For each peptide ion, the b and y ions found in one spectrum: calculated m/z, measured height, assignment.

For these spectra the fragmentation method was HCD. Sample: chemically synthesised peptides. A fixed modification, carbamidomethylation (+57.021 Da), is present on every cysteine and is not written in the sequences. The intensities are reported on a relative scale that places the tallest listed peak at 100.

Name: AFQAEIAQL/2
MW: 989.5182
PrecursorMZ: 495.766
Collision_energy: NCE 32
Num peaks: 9
132.102 100 y1
219.113 29 b2
260.160 27 y2
331.198 8 y3
347.171 60 b3
418.208 38 b4
547.251 74 b5
660.335 36 b6
731.372 17 b7

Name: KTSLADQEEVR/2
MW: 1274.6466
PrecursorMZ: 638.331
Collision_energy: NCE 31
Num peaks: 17
175.119 19 y1
230.150 22 b2
274.187 33 y2
317.182 4 b3
403.230 7 y3
430.266 9 b4
501.303 7 b5
532.273 6 y4
616.330 16 b6
660.331 40 y5
775.358 36 y6
846.395 69 y7
873.431 4 b8
959.479 23 y8
1002.474 14 b9
1046.511 100 y9
1147.559 86 y10

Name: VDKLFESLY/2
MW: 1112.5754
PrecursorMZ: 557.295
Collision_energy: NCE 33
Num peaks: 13
182.081 100 y1
215.103 7 b2
295.165 15 y2
343.198 6 b3
410.216 4 b7(2+)
456.282 15 b4
511.240 2 y4
603.350 8 b5
732.393 11 b6
819.425 31 b7
899.487 8 y7
932.509 11 b8
1014.514 6 y8

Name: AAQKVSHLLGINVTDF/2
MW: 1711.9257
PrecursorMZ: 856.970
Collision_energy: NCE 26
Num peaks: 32
143.081 4 b2
166.086 9 y1
271.140 11 b3
281.113 13 y2
382.161 30 y3
399.235 4 b4
474.785 4 b9(2+)
481.229 9 y4
498.303 15 b5
503.296 11 b10(2+)
559.838 15 b11(2+)
585.336 7 b6
595.272 26 y5
616.859 94 b12(2+)
666.393 89 b13(2+)
716.917 44 b14(2+)
721.904 2 y13(2+)
722.394 13 b7
774.431 100 b15(2+)
785.933 4 y14(2+)
835.478 30 b8
878.462 9 y8
948.562 57 b9
991.546 4 y9
1005.584 17 b10
1118.668 65 b11
1128.605 6 y10
1215.637 7 y11
1232.711 13 b12
1314.705 6 y12
1331.779 15 b13
1442.800 2 y13

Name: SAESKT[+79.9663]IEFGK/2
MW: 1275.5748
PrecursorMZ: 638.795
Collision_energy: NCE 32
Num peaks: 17
147.113 49 y1
159.076 89 b2
204.134 82 y2
288.119 32 b3
351.203 100 y3
375.151 19 b4
480.245 38 y4
495.239 25 y8(2+)
503.246 19 b5
559.760 12 y9(2+)
593.329 41 y5
595.279 32 y10(2+)
774.343 9 y6
902.438 6 y7
926.387 13 b8
989.470 29 y8
1118.513 9 y9

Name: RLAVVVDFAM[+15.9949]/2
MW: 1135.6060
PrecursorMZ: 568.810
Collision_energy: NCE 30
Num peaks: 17
166.053 100 y1
237.090 59 y2
270.192 1 b2
319.721 3 b6(2+)
341.230 2 b3
377.235 5 b7(2+)
384.159 9 y3
440.298 11 b4
450.769 2 b8(2+)
499.186 5 y4
539.366 24 b5
598.254 3 y5
638.435 25 b6
697.323 1 y6
753.462 80 b7
900.530 40 b8
971.567 55 b9

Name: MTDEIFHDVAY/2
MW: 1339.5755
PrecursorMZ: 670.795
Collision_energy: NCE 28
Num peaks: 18
182.081 100 y1
233.095 38 b2
253.118 49 y2
348.122 10 b3
376.174 5 y6(2+)
477.165 19 b4
495.205 24 b8(2+)
590.249 8 b5
604.273 17 y5
751.341 19 y6
864.425 10 y7
874.376 7 b7
989.403 44 b8
993.468 11 y8
1088.472 62 b9
1108.495 49 y9
1159.509 49 b10
1209.542 31 y10

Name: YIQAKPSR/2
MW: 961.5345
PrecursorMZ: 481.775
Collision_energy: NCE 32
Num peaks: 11
175.119 5 y1
277.155 17 b2
343.701 19 y6(2+)
359.204 34 y3
400.243 27 y7(2+)
405.213 11 b3
476.250 6 b4
487.299 20 y4
558.336 56 y5
686.394 100 y6
799.478 4 y7

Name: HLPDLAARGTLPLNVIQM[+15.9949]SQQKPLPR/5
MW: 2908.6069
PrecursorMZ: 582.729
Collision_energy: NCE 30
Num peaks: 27
175.119 2 y1
251.150 55 b2
272.172 8 y2
414.903 2 b12(3+)
447.915 6 y11(3+)
477.280 4 y8(2+)
482.309 26 y4
516.783 12 b10(2+)
523.635 2 b15(3+)
550.798 11 y9(2+)
573.325 100 b11(2+)
576.314 2 b5
610.404 5 y5
614.827 31 y10(2+)
621.851 4 b12(2+)
671.369 48 y11(2+)
678.393 23 b13(2+)
720.903 10 y12(2+)
735.415 36 b14(2+)
738.462 5 y6
777.925 16 y13(2+)
784.949 8 b15(2+)
834.467 2 y14(2+)
953.553 6 y8
1100.588 3 y9
1145.643 2 b11
1319.729 2 b24(2+)

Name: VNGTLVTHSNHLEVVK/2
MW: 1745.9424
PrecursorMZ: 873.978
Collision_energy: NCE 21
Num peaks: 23
246.181 8 y2
345.250 11 y3
474.292 16 y4
584.340 11 b6
587.376 6 y5
631.846 10 y11(2+)
688.388 6 y12(2+)
701.857 23 b13(2+)
751.392 74 b14(2+)
767.423 27 y14(2+)
800.926 100 b15(2+)
822.447 16 b8
824.444 16 y15(2+)
838.478 8 y7
909.479 6 b9
925.510 21 y8
1062.569 23 y9
1163.617 48 y10
1262.685 15 y11
1273.665 8 b12
1375.769 6 y12
1402.707 13 b13
1501.776 15 b14

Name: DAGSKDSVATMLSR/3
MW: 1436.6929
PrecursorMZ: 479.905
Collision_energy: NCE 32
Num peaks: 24
175.119 23 y1
187.071 28 b2
244.093 4 b3
253.641 4 y4(2+)
262.151 28 y2
304.165 2 y5(2+)
331.125 4 b4
375.235 100 y3
459.220 6 b5
466.720 1 b10(2+)
506.276 82 y4
554.295 4 y10(2+)
574.247 13 b6
597.811 2 y11(2+)
607.323 99 y5
626.322 12 y12(2+)
661.279 42 b7
678.360 76 y6
760.347 27 b8
777.429 4 y7
831.384 14 b9
864.461 9 y8
932.432 5 b10
979.488 14 y9

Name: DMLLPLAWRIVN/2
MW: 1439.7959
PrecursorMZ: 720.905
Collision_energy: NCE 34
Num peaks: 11
133.061 4 y1
232.129 2 y2
247.075 100 b2
360.159 61 b3
473.243 3 b4
484.787 9 y8(2+)
501.314 2 y4
687.394 4 y5
758.431 6 y6
871.515 3 y7
968.568 27 y8

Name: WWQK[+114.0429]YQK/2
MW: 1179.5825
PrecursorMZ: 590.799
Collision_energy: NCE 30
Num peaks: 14
147.113 27 y1
275.171 9 y2
373.166 25 b2
404.719 2 y5(2+)
438.235 24 y3
497.759 12 y6(2+)
501.224 6 b3
517.746 6 b6(2+)
680.373 42 y4
743.362 4 b4
808.431 100 y5
906.426 3 b5
994.510 63 y6
1034.484 33 b6

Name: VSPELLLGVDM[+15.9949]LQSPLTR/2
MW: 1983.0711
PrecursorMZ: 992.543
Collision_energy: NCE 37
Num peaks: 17
175.119 45 y1
187.108 10 b2
276.167 14 y2
413.203 28 b4
486.303 90 y4
526.287 34 b5
573.336 76 y5
639.371 28 b6
701.394 41 y6
809.477 7 b8
814.478 34 y7
961.514 31 y8
1076.541 38 y9
1175.609 17 y10
1232.630 100 y11
1345.714 48 y12
1458.798 21 y13